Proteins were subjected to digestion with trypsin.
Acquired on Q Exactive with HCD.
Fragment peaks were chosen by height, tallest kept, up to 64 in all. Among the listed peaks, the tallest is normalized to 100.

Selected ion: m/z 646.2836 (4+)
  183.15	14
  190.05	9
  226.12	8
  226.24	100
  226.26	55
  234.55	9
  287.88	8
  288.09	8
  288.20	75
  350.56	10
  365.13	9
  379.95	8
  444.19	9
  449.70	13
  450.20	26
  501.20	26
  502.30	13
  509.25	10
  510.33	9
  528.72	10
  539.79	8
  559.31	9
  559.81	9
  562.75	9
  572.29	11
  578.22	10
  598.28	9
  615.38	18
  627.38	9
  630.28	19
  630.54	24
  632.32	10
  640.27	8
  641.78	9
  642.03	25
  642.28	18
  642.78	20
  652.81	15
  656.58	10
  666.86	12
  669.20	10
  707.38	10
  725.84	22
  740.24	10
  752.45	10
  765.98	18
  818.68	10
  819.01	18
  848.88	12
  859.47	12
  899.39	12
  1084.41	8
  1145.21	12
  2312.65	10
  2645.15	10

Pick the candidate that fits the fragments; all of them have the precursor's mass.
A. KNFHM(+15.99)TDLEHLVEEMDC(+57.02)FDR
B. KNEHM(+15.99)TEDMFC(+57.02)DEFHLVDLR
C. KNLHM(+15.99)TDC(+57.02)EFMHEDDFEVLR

Choice B (KNEHM(+15.99)TEDMFC(+57.02)DEFHLVDLR). Matching b and y ions: 1 for A, 11 for B and 2 for C.

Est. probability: 98%
Ions assigned:
226.12 → b(2)-17
288.20 → y(2)
501.20 → b(8)^2+
502.30 → y(4)
509.25 → b(4)
572.29 → y(9)^2+
615.38 → y(5)
630.28 → prec-64^4+
630.54 → prec-64^4+ M+1
641.78 → prec-18^4+
642.03 → prec-17^4+
642.28 → prec-17^4+ M+1
656.58 → b(15)^3+
725.84 → y(11)^2+
752.45 → y(6)
818.68 → y(19)^3+
819.01 → y(19)^3+ M+1
848.88 → y(13)^2+